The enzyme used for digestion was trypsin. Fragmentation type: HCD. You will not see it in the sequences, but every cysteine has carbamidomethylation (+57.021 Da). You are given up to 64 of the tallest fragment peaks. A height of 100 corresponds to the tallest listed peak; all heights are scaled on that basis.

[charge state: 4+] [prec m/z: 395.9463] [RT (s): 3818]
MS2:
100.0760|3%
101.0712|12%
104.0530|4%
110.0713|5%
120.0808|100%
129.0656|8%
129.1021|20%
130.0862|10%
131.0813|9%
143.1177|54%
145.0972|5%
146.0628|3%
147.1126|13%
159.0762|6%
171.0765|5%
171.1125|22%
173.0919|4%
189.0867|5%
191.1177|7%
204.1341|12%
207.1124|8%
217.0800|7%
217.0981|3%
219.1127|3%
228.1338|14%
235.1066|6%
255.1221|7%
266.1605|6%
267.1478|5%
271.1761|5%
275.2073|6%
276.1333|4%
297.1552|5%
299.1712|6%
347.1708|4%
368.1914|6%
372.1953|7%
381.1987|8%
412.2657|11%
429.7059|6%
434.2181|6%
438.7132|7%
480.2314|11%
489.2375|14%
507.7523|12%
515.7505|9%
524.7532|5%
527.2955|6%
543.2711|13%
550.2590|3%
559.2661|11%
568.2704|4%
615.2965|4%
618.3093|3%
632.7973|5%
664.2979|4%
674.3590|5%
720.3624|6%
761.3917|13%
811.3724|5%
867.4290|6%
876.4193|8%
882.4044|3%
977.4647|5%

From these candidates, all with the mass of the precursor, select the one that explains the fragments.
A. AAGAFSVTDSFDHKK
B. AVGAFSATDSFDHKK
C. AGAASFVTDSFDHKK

Answer: B

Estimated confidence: almost certain, 99%
Peak annotations:
internal-GA-CO	101.0712
imm. H	110.0713
imm. F	120.0808
internal-GA	129.0656
y1-H2O	129.1021
y1-NH3	130.0862
internal-SA-CO	131.0813
a2	143.1177
internal-AT-CO	145.0972
y1	147.1126
internal-SA	159.0762
b2	171.1125
internal-AT	173.0919
internal-TD-CO	189.0867
internal-AF-CO	191.1177
internal-FS-CO	207.1124
internal-TD	217.0800
internal-FS-H2O	217.0981
internal-AF	219.1127
b3	228.1338
internal-FS	235.1066
internal-HK	266.1605
a4	271.1761
y2	275.2073
internal-GAF	276.1333
b4	299.1712
y6-H2O++	372.1953
y6++	381.1987
y3	412.2657
y7-H2O++	429.7059
y7++	438.7132
y8-H2O++	480.2314
y8++	489.2375
y9-H2O++	515.7505
y9++	524.7532
y4	527.2955
y10-H2O++	559.2661
y10++	568.2704
y11-H2O++	632.7973
y5	674.3590
y6	761.3917
y7	876.4193
y8	977.4647